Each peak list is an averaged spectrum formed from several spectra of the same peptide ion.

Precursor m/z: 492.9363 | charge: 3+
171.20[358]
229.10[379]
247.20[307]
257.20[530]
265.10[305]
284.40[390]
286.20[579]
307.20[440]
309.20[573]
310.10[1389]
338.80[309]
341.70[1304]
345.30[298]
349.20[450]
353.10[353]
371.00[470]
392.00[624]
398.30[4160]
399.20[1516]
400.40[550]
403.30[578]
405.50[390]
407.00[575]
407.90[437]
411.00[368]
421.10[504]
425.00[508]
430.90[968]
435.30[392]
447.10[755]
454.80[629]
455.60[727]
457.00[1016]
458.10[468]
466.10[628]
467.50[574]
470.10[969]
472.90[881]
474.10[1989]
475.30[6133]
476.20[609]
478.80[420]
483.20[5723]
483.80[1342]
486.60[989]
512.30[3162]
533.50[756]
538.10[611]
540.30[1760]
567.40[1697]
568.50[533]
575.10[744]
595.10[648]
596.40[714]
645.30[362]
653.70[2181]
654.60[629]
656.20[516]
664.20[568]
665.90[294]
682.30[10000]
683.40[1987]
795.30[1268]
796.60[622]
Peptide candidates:
* GLDLLGLLDAADYK - near certain, 99%
Mods: none
Chemical formula: C67H109N15O22
Calculated monoisotopic mass: 1475.7872 Da
Explained intensity: 50%
Bonds covered: 8 of 13
Ions assigned:
310.10 y2
567.40 y5
682.30 y6
795.30 y7
454.80 y8^2
483.20 y9^2
596.40 y11^2
653.70 y12^2
171.20 b2
286.20 b3
512.30 b5
664.20 y6-H2O
341.70 b7^2 or y6^2
398.30 y7^2 or b8^2
568.50 y5 M+1
683.40 y6 M+1

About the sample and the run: Sample species: Schizosaccharomyces pombe. Dissociation method: CID. Fragment m/z values are accurate only to about 0.5.